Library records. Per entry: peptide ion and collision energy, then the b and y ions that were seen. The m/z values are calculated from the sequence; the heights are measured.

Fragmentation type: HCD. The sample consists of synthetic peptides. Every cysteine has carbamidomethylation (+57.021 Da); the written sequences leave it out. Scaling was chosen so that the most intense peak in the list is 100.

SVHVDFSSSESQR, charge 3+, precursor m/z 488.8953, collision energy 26
m_z:175.119; rel:12; annotation:y1 | m_z:187.108; rel:3; annotation:b2 |
m_z:195.608; rel:3; annotation:y3^2 | m_z:260.130; rel:2; annotation:y4^2 |
m_z:269.635; rel:3; annotation:b5^2 | m_z:303.178; rel:11; annotation:y2 |
m_z:303.646; rel:14; annotation:y5^2 | m_z:324.167; rel:15; annotation:b3 |
m_z:343.169; rel:3; annotation:b6^2 | m_z:347.162; rel:11; annotation:y6^2 |
m_z:386.685; rel:13; annotation:b7^2 | m_z:390.210; rel:100; annotation:y3 |
m_z:390.678; rel:2; annotation:y7^2 | m_z:423.235; rel:10; annotation:b4 |
m_z:430.201; rel:2; annotation:b8^2 | m_z:519.252; rel:76; annotation:y4 |
m_z:538.262; rel:30; annotation:b5 | m_z:606.284; rel:79; annotation:y5 |
m_z:639.789; rel:2; annotation:y11^2 | m_z:685.330; rel:44; annotation:b6 |
m_z:693.316; rel:53; annotation:y6 | m_z:772.362; rel:23; annotation:b7 |
m_z:780.348; rel:7; annotation:y7 | m_z:859.394; rel:9; annotation:b8 |
m_z:927.417; rel:1; annotation:y8 | m_z:946.427; rel:3; annotation:b9

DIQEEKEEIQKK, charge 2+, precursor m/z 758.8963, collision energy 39
m_z:147.113; rel:81; annotation:y1 | m_z:229.118; rel:93; annotation:b2 |
m_z:275.208; rel:100; annotation:y2 | m_z:357.177; rel:66; annotation:b3 |
m_z:372.182; rel:20; annotation:b6^2 | m_z:403.266; rel:36; annotation:y3 |
m_z:451.769; rel:3; annotation:y7^2 | m_z:486.219; rel:43; annotation:b4 |
m_z:516.350; rel:45; annotation:y4 | m_z:615.262; rel:17; annotation:b5 |
m_z:645.393; rel:38; annotation:y5 | m_z:774.436; rel:41; annotation:y6 |
m_z:872.400; rel:33; annotation:b7 | m_z:902.531; rel:40; annotation:y7 |
m_z:1001.442; rel:35; annotation:b8 | m_z:1031.573; rel:26; annotation:y8 |
m_z:1114.526; rel:4; annotation:b9 | m_z:1160.616; rel:32; annotation:y9 |
m_z:1288.674; rel:5; annotation:y10

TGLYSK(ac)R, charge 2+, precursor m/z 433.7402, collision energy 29
m_z:159.076; rel:19; annotation:b2 | m_z:175.119; rel:7; annotation:y1 |
m_z:272.160; rel:10; annotation:b3 | m_z:298.164; rel:5; annotation:y4^2 |
m_z:345.224; rel:4; annotation:y2 | m_z:354.706; rel:3; annotation:y5^2 |
m_z:432.257; rel:45; annotation:y3 | m_z:595.320; rel:100; annotation:y4 |
m_z:708.404; rel:23; annotation:y5 | m_z:765.425; rel:23; annotation:y6

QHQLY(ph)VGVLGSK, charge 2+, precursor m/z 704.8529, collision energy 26
m_z:147.113; rel:28; annotation:y1 | m_z:234.145; rel:22; annotation:y2 |
m_z:266.125; rel:51; annotation:b2 | m_z:291.166; rel:82; annotation:y3 |
m_z:394.183; rel:25; annotation:b3 | m_z:404.250; rel:78; annotation:y4 |
m_z:503.319; rel:7; annotation:y5 | m_z:560.340; rel:58; annotation:y6 |
m_z:572.294; rel:17; annotation:y10^2 | m_z:640.824; rel:50; annotation:y11^2 |
m_z:659.409; rel:53; annotation:y7 | m_z:902.438; rel:80; annotation:y8 |
m_z:1015.522; rel:100; annotation:y9 | m_z:1143.581; rel:25; annotation:y10 |
m_z:1262.593; rel:6; annotation:b11

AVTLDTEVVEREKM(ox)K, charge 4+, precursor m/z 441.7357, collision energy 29
m_z:147.113; rel:8; annotation:y1 | m_z:171.113; rel:27; annotation:b2 |
m_z:272.160; rel:7; annotation:b3 | m_z:294.148; rel:9; annotation:y2 |
m_z:345.527; rel:2; annotation:y8^3 | m_z:418.718; rel:5; annotation:y6^2 |
m_z:422.243; rel:2; annotation:y3 | m_z:468.253; rel:35; annotation:y7^2 |
m_z:500.271; rel:3; annotation:b5 | m_z:517.787; rel:49; annotation:y8^2 |
m_z:531.943; rel:2; annotation:y13^3 | m_z:582.308; rel:18; annotation:y9^2 |
m_z:601.319; rel:8; annotation:b6 | m_z:632.832; rel:22; annotation:y10^2 |
m_z:690.345; rel:100; annotation:y11^2 | m_z:707.387; rel:2; annotation:y5 |
m_z:746.887; rel:16; annotation:y12^2 | m_z:836.429; rel:3; annotation:y6 |
m_z:935.498; rel:9; annotation:y7

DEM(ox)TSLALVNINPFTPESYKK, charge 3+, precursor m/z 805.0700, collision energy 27
m_z:147.113; rel:4; annotation:y1 | m_z:245.077; rel:25; annotation:b2 |
m_z:275.208; rel:4; annotation:y2 | m_z:376.203; rel:2; annotation:y6^2 |
m_z:392.112; rel:35; annotation:b3 | m_z:426.727; rel:2; annotation:y7^2 |
m_z:438.271; rel:3; annotation:y3 | m_z:493.160; rel:10; annotation:b4 |
m_z:500.261; rel:1; annotation:y8^2 | m_z:525.303; rel:6; annotation:y4 |
m_z:548.787; rel:31; annotation:y9^2 | m_z:580.192; rel:5; annotation:b5 |
m_z:605.809; rel:16; annotation:y10^2 | m_z:654.346; rel:2; annotation:y5 |
m_z:662.351; rel:5; annotation:y11^2 | m_z:693.276; rel:4; annotation:b6 |
m_z:719.372; rel:13; annotation:y12^2 | m_z:751.398; rel:50; annotation:y6 |
m_z:764.313; rel:13; annotation:b7 | m_z:768.906; rel:17; annotation:y13^2 |
m_z:825.448; rel:17; annotation:y14^2 | m_z:852.446; rel:28; annotation:y7 |
m_z:860.967; rel:42; annotation:y15^2 | m_z:877.397; rel:14; annotation:b8 |
m_z:917.509; rel:25; annotation:y16^2 | m_z:961.025; rel:40; annotation:y17^2 |
m_z:976.466; rel:8; annotation:b9 | m_z:999.515; rel:10; annotation:y8 |
m_z:1011.549; rel:42; annotation:y18^2 | m_z:1085.067; rel:19; annotation:y19^2 |
m_z:1090.509; rel:4; annotation:b10 | m_z:1096.567; rel:100; annotation:y9 |
m_z:1203.593; rel:3; annotation:b11 | m_z:1210.610; rel:53; annotation:y10 |
m_z:1323.694; rel:10; annotation:y11 | m_z:1437.737; rel:21; annotation:y12 |
m_z:1536.806; rel:6; annotation:y13 | m_z:1649.890; rel:2; annotation:y14

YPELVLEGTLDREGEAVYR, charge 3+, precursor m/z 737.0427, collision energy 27
m_z:175.119; rel:7; annotation:y1 | m_z:261.123; rel:14; annotation:b2 |
m_z:390.166; rel:19; annotation:b3 | m_z:490.251; rel:7; annotation:y8^2 |
m_z:503.250; rel:10; annotation:b4 | m_z:602.318; rel:12; annotation:b5 |
m_z:654.831; rel:5; annotation:y11^2 | m_z:683.341; rel:64; annotation:y12^2 |
m_z:694.352; rel:5; annotation:y6 | m_z:747.863; rel:36; annotation:y13^2 |
m_z:804.405; rel:100; annotation:y14^2 | m_z:844.445; rel:5; annotation:b7 |
m_z:853.939; rel:86; annotation:y15^2 | m_z:910.481; rel:69; annotation:y16^2 |
m_z:975.002; rel:67; annotation:y17^2 | m_z:979.496; rel:5; annotation:y8 |
m_z:1023.529; rel:24; annotation:y18^2

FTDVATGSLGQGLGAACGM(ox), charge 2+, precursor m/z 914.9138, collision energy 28
m_z:166.053; rel:33; annotation:y1 | m_z:223.075; rel:68; annotation:y2 |
m_z:249.123; rel:9; annotation:b2 | m_z:364.150; rel:31; annotation:b3 |
m_z:383.105; rel:100; annotation:y3 | m_z:454.142; rel:47; annotation:y4 |
m_z:463.219; rel:15; annotation:b4 | m_z:525.180; rel:11; annotation:y5 |
m_z:534.256; rel:11; annotation:b5 | m_z:582.201; rel:62; annotation:y6 |
m_z:635.304; rel:8; annotation:b6 | m_z:695.285; rel:13; annotation:y7 |
m_z:752.307; rel:43; annotation:y8 | m_z:779.357; rel:8; annotation:b8 |
m_z:880.365; rel:7; annotation:y9 | m_z:892.441; rel:9; annotation:b9 |
m_z:937.387; rel:22; annotation:y10 | m_z:1050.471; rel:7; annotation:y11 |
m_z:1077.521; rel:7; annotation:b11 | m_z:1295.572; rel:11; annotation:y14

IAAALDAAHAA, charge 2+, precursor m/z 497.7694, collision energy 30
m_z:161.092; rel:5; annotation:y2 | m_z:185.128; rel:100; annotation:b2 |
m_z:256.166; rel:47; annotation:b3 | m_z:298.151; rel:44; annotation:y3 |
m_z:327.203; rel:23; annotation:b4 | m_z:334.672; rel:7; annotation:y7^2 |
m_z:369.188; rel:13; annotation:y4 | m_z:370.190; rel:4; annotation:y8^2 |
m_z:405.709; rel:2; annotation:y9^2 | m_z:440.225; rel:19; annotation:y5 |
m_z:440.287; rel:3; annotation:b5 | m_z:441.227; rel:8; annotation:y10^2 |
m_z:555.252; rel:45; annotation:y6 | m_z:668.336; rel:49; annotation:y7 |
m_z:739.373; rel:42; annotation:y8 | m_z:810.410; rel:84; annotation:y9 |
m_z:881.448; rel:50; annotation:y10